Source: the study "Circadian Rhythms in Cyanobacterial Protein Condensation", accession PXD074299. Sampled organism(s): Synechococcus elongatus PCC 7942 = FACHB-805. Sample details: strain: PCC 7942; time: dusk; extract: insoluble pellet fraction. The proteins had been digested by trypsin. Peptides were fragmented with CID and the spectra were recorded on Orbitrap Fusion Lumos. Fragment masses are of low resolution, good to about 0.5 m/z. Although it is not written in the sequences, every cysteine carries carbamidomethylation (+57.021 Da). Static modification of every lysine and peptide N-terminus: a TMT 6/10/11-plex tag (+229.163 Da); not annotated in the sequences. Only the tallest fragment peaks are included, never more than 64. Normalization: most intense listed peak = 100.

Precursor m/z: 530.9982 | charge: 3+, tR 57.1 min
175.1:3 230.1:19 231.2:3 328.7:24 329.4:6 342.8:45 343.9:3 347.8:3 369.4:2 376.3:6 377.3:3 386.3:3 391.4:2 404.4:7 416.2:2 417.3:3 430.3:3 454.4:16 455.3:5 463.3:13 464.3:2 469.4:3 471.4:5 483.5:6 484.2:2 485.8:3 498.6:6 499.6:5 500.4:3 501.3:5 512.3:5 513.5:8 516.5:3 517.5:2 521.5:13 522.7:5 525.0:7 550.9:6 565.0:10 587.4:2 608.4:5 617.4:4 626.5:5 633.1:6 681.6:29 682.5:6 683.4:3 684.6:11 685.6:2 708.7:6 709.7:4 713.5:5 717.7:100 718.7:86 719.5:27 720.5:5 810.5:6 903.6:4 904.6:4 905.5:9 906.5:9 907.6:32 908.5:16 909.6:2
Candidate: PKPPSYSK (confident)
Modifications: only the fixed ones
Molecular formula: C66[13C]12H126N13[15N]3O18
Calculated mass: 1589.9750 Da
Mass error: -1.4 ppm
Bonds covered: 7 of 7
Protein: 1-deoxy-D-xylulose-5-phosphate synthase (dxs, Q8GAA0)
Protein's organism: Synechococcus elongatus
Precursor neutral mass: 1589.973 Da
Order taken from the database: none
Ions assigned:
175.1 3 n/a
230.1 19 n/a
231.2 3 n/a
328.7 24 n/a
329.4 6 n/a
342.8 45 b_2 2+
343.9 3 n/a
347.8 3 n/a
369.4 2 n/a
376.3 6 y_1
377.3 3 n/a
386.3 3 n/a
391.4 2 n/a
404.4 7 n/a
416.2 2 n/a
417.3 3 n/a
430.3 3 n/a
454.4 16 y_6 2+
455.3 5 n/a
463.3 13 y_2
464.3 2 y_2 isotope
469.4 3 n/a
471.4 5 n/a
483.5 6 b_5 2+
484.2 2 n/a
485.8 3 n/a
498.6 6 n/a
499.6 5 n/a
500.4 3 n/a
501.3 5 n/a
512.3 5 n/a
513.5 8 n/a
516.5 3 n/a
517.5 2 n/a
521.5 13 n/a
522.7 5 n/a
525.0 7 n/a
550.9 6 n/a
565.0 10 b_6 2+
587.4 2 n/a
608.4 5 n/a
617.4 4 n/a
626.5 5 y_3
633.1 6 y_7 2+
681.6 29 n/a
682.5 6 n/a
683.4 3 n/a
684.6 11 b_2
685.6 2 b_2 isotope
708.7 6 n/a
709.7 4 n/a
713.5 5 y_4
717.7 100 n/a
718.7 86 n/a
719.5 27 n/a
720.5 5 n/a
810.5 6 y_5
903.6 4 n/a
904.6 4 n/a
905.5 9 n/a
906.5 9 n/a
907.6 32 y_6
908.5 16 y_6 isotope
909.6 2 n/a